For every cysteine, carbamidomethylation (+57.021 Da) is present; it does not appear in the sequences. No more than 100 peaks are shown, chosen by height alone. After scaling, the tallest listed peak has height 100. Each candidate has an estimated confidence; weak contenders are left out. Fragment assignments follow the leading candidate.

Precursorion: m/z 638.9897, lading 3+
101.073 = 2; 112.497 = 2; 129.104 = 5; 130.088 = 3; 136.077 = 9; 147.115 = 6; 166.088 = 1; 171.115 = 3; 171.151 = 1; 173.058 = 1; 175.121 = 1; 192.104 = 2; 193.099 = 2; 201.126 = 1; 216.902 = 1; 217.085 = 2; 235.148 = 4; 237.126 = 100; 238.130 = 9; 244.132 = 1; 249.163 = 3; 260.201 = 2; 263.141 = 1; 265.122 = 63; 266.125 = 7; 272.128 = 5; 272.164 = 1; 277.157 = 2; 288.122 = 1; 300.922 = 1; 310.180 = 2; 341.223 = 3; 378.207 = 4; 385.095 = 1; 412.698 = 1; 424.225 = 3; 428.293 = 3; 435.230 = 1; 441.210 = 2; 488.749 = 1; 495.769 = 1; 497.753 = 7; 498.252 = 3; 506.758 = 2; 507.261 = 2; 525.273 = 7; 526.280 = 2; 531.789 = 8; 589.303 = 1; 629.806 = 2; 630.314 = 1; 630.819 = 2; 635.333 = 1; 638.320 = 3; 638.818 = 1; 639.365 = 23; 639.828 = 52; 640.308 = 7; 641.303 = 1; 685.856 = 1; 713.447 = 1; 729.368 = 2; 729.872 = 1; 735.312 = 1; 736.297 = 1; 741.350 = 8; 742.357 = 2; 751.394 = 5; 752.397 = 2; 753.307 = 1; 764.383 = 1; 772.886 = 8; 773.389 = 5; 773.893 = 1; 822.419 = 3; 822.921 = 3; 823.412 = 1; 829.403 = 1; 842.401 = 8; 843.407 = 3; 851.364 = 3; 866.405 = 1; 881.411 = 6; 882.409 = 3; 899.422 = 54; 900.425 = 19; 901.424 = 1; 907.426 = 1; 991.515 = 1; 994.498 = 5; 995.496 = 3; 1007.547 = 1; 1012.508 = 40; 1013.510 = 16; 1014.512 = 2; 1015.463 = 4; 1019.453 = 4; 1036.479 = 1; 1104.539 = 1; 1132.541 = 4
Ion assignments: 175.121: y1, 751.394: y6, 1007.547: y8, 635.333: y10 2+, 685.856: y11 2+, 729.368: y12 2+, 772.886: y13 2+, 822.419: y14 2+, 173.058: b2, 272.128: b3, 1036.479: b10, 495.769: y8-NH3 2+, 1019.453: b10-NH3, 244.132: a3, 101.073: Imm-Q, 729.872: y12 2+ iso1, 752.397: y6 iso1, 773.389: y13 2+ iso1, 773.893: y13 2+ iso2, 822.921: y14 2+ iso1
Potential peptides:
- GDVVSSTFDQKPENHVR: very likely, 90%
Error: +12.6 ppm
Explained intensity: 8%
Cleavages seen: 10 of 16
Organism: Carnobacterium divergens
Neutral mass: 1913.947 Da
Probable second peptide in the scan: TYIGTTDTNYK [z=2] - 147.115: y1, 265.122: b2, 310.180: y2, 378.207: b3, 424.225: y3, 435.230: b4, 525.273: y4, 741.350: y6, 842.401: y7, 899.422: y8, 1012.508: y9

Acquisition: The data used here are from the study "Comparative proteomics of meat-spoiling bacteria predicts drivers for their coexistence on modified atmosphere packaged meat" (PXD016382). The sample: material: bacterial cells; medium: meat simulation medium; time: exponential growth phase. Proteolysis was carried out with trypsin. MS instrument: Q Exactive HF-X | fragmentation: HCD.